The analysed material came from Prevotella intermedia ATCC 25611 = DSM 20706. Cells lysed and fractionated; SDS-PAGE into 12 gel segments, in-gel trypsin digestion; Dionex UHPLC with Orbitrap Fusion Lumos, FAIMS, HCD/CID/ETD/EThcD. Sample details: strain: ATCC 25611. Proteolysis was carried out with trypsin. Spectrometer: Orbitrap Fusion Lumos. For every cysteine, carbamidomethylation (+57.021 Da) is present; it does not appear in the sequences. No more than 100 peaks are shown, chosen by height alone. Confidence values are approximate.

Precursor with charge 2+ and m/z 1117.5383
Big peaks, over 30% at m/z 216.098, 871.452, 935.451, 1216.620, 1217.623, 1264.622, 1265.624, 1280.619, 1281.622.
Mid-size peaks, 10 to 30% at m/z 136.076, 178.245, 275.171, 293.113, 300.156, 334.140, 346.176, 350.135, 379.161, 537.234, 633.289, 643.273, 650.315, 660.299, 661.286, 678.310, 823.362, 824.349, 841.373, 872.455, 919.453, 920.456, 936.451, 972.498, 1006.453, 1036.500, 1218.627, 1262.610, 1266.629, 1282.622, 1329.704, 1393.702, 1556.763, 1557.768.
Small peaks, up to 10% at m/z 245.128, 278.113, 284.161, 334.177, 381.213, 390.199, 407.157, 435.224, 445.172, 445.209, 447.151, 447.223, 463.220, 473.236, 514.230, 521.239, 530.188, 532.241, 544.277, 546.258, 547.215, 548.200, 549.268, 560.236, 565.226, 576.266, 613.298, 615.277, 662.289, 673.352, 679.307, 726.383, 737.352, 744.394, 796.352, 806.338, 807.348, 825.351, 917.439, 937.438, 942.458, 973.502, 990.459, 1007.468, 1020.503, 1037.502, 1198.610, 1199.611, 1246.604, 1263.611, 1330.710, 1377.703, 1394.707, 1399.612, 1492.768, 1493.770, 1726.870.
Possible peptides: {"TNYEGLYIPFTPTSIM[Oxidation]DGAK": "confident, 99%"}
Modifications: oxidation on M16 | Precursor mass error: +0.3 ppm | Intensity explained: 74% | Bond coverage: 14 of 19 | Measured neutral mass: 2233.062 Da | Order not fixed by the main ion series: T1-N2, P9-F10, P12-T13, G18-K20
Assignments:
136.076,imm Y
216.098,b(2)
245.128,int. PF
275.171,y(3)
278.113,int. NY
293.113,int. YE
300.156,int. EGL
334.177,int. GLY
346.176,int. PFT
350.135,int. YEG
379.161,b(3)
390.199,y(4)
407.157,int. NYE
447.223,int. FTPT
463.220,int. YEGL
473.236,y(5)-CH4SO
537.234,y(5)
544.277,int. PFTPT
546.258,int. PTSIM[Oxidation]
547.215,b(5)-H2O
548.200,b(5)-NH3
565.226,b(5)
633.289,y(6)-NH3
650.315,y(6)
660.299,b(6)-H2O
661.286,b(6)-NH3
662.289,b(6)-NH3 iso1
673.352,y(7)-CH4SO
678.310,b(6)
679.307,b(6) iso1
737.352,y(7)
823.362,b(7)-H2O
824.349,b(7)-NH3
825.351,b(7)-NH3 iso1
841.373,b(7)
871.452,y(9)-CH4SO
872.455,y(9)-CH4SO iso1
917.439,y(9)-H2O
919.453,y(17)-H2O 2+
935.451,y(9)
936.451,y(9) iso1
937.438,b(8)-NH3
972.498,y(10)-CH4SO
973.502,y(10)-CH4SO iso1
1036.500,y(10)
1037.502,y(10) iso1
1216.620,y(12)-CH4SO
1217.623,y(12)-CH4SO iso1
1218.627,y(12)-CH4SO iso2
1262.610,y(12)-H2O
1263.611,y(12)-H2O iso1
1280.619,y(12)
1281.622,y(12) iso1
1282.622,y(12) iso2
1329.704,y(13)-CH4SO
1330.710,y(13)-CH4SO iso1
1393.702,y(13)
1394.707,y(13) iso1
1492.768,y(14)-CH4SO
1493.770,y(14)-CH4SO iso1
1556.763,y(14)
1557.768,y(14) iso1
1726.870,y(16)